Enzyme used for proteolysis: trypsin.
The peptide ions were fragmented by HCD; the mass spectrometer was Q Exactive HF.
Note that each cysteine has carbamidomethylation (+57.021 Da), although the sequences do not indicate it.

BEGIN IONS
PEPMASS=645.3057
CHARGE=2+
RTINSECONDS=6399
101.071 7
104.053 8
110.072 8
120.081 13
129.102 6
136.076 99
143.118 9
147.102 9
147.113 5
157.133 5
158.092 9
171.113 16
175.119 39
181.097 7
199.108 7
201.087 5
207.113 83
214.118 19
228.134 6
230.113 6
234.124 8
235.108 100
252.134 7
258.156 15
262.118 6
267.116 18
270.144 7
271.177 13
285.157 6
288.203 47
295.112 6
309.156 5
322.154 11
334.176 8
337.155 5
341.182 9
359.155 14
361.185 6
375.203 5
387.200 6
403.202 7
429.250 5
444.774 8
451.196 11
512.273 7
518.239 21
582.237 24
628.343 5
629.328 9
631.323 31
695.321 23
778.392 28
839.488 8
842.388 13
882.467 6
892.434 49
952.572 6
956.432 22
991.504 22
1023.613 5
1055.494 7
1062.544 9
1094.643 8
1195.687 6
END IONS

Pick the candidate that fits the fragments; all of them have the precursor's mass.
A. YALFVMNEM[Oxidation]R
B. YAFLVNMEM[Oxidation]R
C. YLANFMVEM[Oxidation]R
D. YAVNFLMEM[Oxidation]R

D fits best.

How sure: 98%
Interpreted peaks:
y1 +R	175.119
y2 +M[Oxidation]	322.154
y3 +E	451.196
y4 +M	582.237
y5 +L	695.321
y6 +F	842.388
y7 +N	956.432
y8 +V	1055.494
b2 +YA	235.108
b3 +V	334.176
y1-NH3	158.092
y2-CH4SO	258.156
y3-CH4SO	387.200
y4-CH4SO	518.239
y5-CH4SO	631.323
y6-CH4SO	778.392
y7-CH4SO	892.434
y8-CH4SO	991.504
y9-CH4SO	1062.544
a2	207.113
int(AV-CO)	143.118
int(AV)	171.113
int(VN)	214.118
int(NF-CO)	234.124
int(NF)	262.118
int(AVN)	285.157
int(VNF)	361.185
int(NFL)	375.203
immonium M	104.053
immonium F	120.081
immonium Y	136.076